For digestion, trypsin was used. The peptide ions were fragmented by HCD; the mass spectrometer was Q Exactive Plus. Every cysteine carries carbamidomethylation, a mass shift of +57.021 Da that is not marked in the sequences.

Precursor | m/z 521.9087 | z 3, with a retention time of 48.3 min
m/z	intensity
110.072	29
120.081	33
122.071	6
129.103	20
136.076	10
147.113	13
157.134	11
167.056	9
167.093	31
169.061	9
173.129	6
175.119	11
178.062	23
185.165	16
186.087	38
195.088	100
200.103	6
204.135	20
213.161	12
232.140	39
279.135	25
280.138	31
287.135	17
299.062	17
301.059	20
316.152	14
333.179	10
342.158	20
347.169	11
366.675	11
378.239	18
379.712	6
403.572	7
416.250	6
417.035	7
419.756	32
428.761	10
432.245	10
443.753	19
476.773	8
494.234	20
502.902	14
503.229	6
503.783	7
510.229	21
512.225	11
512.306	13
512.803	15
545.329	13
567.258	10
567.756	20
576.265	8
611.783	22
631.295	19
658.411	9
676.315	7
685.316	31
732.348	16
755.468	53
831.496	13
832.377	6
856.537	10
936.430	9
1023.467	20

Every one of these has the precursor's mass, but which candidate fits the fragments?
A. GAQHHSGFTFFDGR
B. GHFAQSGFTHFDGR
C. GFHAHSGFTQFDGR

B, peptide GHFAQSGFTHFDGR.

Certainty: near certain
Matched peaks: 110.072 (imm(H)), 120.081 (imm(F)), 167.093 (a2), 175.119 (y1), 195.088 (b2), 200.103 (int(AQ)), 232.140 (y2), 316.152 (y5 2+), 342.158 (b3), 347.169 (y3), 366.675 (y6 2+), 494.234 (y4), 502.902 (y13 3+), 503.229 (y9-H2O 2+), 567.258 (y10-H2O 2+), 567.756 (y10-NH3 2+), 576.265 (y10 2+), 611.783 (y11 2+), 631.295 (y5), 676.315 (y12-H2O 2+), 685.316 (b7), 732.348 (y6), 832.377 (b8), 936.430 (y8), 1023.467 (y9)
Likely interfering peptide: ANTPILVEGK, 2+, precursor 521.30. Ions: 147.113 (y1), 186.087 (b2), 204.135 (y2), 287.135 (b3), 333.179 (y3), 432.245 (y4), 545.329 (y5), 658.411 (y6), 755.468 (y7)